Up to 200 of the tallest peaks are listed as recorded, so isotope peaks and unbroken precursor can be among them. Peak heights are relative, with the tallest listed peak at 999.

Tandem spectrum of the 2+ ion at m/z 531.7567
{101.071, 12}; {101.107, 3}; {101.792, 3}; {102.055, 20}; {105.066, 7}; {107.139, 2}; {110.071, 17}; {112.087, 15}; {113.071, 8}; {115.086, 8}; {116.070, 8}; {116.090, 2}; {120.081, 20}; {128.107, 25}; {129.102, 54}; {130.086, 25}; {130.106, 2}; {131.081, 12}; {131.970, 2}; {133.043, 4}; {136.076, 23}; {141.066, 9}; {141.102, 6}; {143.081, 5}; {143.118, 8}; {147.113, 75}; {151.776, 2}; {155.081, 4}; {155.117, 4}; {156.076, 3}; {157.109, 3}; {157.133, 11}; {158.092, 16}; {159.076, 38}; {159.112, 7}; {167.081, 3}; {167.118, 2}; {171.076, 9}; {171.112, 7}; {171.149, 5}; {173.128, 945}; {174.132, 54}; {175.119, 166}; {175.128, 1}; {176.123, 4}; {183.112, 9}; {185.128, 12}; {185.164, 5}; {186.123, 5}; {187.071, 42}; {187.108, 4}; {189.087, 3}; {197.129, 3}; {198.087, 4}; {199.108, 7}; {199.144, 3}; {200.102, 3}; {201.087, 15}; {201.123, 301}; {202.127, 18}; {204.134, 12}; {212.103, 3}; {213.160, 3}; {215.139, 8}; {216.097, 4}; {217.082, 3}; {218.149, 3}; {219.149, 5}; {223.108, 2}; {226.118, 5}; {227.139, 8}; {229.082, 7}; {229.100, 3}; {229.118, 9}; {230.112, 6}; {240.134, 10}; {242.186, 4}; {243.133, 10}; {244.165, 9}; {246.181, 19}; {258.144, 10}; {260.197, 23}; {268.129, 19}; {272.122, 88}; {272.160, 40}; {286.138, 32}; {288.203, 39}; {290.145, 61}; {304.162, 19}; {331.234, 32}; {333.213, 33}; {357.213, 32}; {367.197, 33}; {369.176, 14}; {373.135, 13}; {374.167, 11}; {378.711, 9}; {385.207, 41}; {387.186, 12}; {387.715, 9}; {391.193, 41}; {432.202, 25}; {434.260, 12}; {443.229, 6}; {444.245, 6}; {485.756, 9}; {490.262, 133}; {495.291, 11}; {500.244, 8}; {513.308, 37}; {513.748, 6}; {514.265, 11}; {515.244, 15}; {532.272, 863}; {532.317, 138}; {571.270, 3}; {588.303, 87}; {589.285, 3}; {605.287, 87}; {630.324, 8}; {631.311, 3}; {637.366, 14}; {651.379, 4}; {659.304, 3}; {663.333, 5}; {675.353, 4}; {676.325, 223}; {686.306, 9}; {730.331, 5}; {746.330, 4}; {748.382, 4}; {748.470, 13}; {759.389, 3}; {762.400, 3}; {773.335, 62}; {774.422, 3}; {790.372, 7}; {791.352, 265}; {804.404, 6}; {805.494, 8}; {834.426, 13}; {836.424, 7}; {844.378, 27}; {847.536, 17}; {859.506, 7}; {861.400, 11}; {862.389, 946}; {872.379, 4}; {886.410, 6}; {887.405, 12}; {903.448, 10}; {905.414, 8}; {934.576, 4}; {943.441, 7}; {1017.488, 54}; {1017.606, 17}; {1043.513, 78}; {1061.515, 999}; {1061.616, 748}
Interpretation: SIADADVSQ[Deamidated]R, very high
Chemical formula: C42H71N13O19
Theoretical neutral mass: 1061.4989 Da
Share of listed intensity explained: 45%
Precursor neutral mass: 1061.499 Da
Order not shown by the fragments: S1-I2
Assignments: 175.12 (y1 +R), 304.16 (y2 +Q[Deamidated]), 391.19 (y3 +S), 490.26 (y4 +V), 605.29 (y5 +D), 676.33 (y6 +A), 791.35 (y7 +D), 862.39 (y8 +A), 201.12 (b2 +SI), 272.16 (b3 +A), 387.19 (b4 +D), 157.11 (y1-H2O), 158.09 (y1-NH3), 374.17 (y3-NH3), 659.30 (y6-NH3), 773.34 (y7-H2O), 844.38 (y8-H2O), 183.11 (b2-H2O), 369.18 (b4-H2O), 173.13 (a2), 244.17 (a3), 157.13 (int IA-CO), 159.08 (int AD-CO), 159.11 (int VS-CO), 185.13 (int IA), 187.07 (int AD), 187.11 (int VS), 189.09 (int SQ[Deamidated]-CO), 217.08 (int SQ[Deamidated]), 286.14 (int ADV), 373.14 (int ADAD), 112.09 (immonium R-NH3), 174.13 (a2 M+1), 176.12 (y1 M+1), 202.13 (b2 M+1)

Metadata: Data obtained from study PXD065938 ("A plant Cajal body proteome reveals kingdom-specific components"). Sample: Nicotiana benthamiana. The sample: material: leaf nuclear fractions and isolated Cajal bodies; extract: fluorescence-activated sorted nuclei and particles, crosslink reversed; method: label-free, Orbitrap Exploris 480, top20 HCD; pooled peak list. Proteins were subjected to digestion with trypsin. The software merged each recognised isotope cluster into one peak at charge 1.